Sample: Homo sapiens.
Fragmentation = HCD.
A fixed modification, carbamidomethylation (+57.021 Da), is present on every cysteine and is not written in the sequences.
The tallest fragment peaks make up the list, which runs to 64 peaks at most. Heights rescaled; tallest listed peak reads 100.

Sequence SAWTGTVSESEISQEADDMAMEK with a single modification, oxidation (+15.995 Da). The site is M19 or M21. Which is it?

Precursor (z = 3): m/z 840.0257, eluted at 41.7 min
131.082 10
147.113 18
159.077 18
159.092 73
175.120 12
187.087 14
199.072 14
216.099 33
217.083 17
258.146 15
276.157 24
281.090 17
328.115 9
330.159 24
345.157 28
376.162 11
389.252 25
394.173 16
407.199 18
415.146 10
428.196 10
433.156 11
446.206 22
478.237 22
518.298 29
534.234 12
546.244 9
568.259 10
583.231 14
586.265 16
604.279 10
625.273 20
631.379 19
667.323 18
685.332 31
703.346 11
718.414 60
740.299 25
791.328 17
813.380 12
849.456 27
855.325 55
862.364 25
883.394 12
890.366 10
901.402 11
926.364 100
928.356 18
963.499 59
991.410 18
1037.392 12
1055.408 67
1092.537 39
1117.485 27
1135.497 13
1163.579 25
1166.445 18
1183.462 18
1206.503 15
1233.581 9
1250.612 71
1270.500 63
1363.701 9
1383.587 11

The residue carrying it is M19: SAWTGTVSESEISQEADDM(+15.99)AMEK. Modification at M19 explains y3 at 407.199 and y4 at 478.237; modification at M21 does not.

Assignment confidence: 0.99
Fragment matches: 926.364 y8, 159.092 immonium W, 1055.408 y9, 1270.500 y11, 855.325 y7, 216.099 int(SQ), 685.332 b7-H2O, 345.157 b3, 1117.485 b11-H2O, 862.364 y8-CH4SO, 740.299 y6, 276.157 y2, 446.206 b4, 478.237 y4, 625.273 y5, 147.113 y1, 991.410 y9-CH4SO, 159.077 b2, 1183.462 y10, 1166.445 y10-NH3, 407.199 y3, 217.083 int(SE), 791.328 y14-H2O^2+, 586.265 b6-H2O, 1206.503 y11-CH4SO, 258.146 y2-H2O, 583.231 y10-H2O^2+, 199.072 int(SE-H2O), 1135.497 b11, 1037.392 y9-H2O, 703.346 b7, 901.402 b9-H2O, 433.156 int(SESE), 1383.587 y12, 131.082 a2, 428.196 b4-H2O, 604.279 b6